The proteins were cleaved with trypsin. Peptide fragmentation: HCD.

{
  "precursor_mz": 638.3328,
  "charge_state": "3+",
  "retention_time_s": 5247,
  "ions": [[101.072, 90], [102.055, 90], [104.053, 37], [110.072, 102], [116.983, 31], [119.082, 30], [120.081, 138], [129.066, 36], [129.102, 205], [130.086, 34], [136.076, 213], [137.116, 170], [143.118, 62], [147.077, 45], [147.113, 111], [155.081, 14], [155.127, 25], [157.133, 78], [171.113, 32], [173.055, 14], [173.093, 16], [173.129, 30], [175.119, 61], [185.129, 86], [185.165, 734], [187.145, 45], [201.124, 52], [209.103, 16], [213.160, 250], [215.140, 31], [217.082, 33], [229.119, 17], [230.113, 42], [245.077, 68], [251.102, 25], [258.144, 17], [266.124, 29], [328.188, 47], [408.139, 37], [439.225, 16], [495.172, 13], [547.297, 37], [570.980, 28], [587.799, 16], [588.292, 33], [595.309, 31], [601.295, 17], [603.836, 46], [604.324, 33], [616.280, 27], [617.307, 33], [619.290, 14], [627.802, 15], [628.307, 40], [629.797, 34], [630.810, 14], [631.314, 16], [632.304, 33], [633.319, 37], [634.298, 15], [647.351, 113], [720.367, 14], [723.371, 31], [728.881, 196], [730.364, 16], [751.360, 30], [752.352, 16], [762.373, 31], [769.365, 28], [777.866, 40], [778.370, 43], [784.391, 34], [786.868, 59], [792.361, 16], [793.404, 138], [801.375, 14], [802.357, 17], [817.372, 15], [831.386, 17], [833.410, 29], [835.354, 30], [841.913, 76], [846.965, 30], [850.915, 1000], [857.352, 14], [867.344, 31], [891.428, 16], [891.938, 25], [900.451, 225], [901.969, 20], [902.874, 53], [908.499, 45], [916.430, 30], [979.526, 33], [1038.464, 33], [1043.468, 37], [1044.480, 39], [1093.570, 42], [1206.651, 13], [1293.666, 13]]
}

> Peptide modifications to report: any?
No, none to report.

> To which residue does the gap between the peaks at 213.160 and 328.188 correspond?
The spacing comes out at 115.028. That corresponds to aspartate (D), residue mass 115.027.

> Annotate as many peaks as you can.
ion	m/z
imm(Q)	101.072
imm(E)	102.055
internal-AG	129.066
y1-H2O	129.102
y1-NH3	130.086
imm(Y)	136.076
y1	147.113
internal-SL-CO	173.129
a2	185.165
internal-SL	201.124
b2	213.160
internal-DE-CO	217.082
internal-DE	245.077
internal-YS	251.102
y2-H2O	258.144
b3	328.188
internal-DEY	408.139
y3	439.225
internal-DEYS	495.172
y9²⁺	547.297
y4	595.309
y10²⁺	603.836
y11²⁺	647.351
y12-NH3²⁺	720.367
y5	723.371
y12²⁺	728.881
y13-H2O²⁺	784.391
y13²⁺	793.404
y14-H2O²⁺	841.913
y14²⁺	850.915
y15-H2O²⁺	891.428
y15-NH3²⁺	891.938
y15²⁺	900.451
y7	908.499
b8-H2O	916.430
y8	979.526
b10-H2O	1044.480
y9	1093.570
y10	1206.651
y11	1293.666

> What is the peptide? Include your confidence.
LVDEYSLNAGKQRYEK
Confidence: confident

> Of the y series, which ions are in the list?
y1, y3, y4, y5, y7, y8, y9, y10, y11, y12, y13, y14 and y15.

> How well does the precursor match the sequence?
Theoretical m/z 638.3303; mass error +3.9 ppm.

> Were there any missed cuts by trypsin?
2, located after K11 and R13.

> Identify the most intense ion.
m/z 850.915 corresponds to y14²⁺, i.e. the last 14 residues (DEYSLNAGKQRYEK), charge 2+.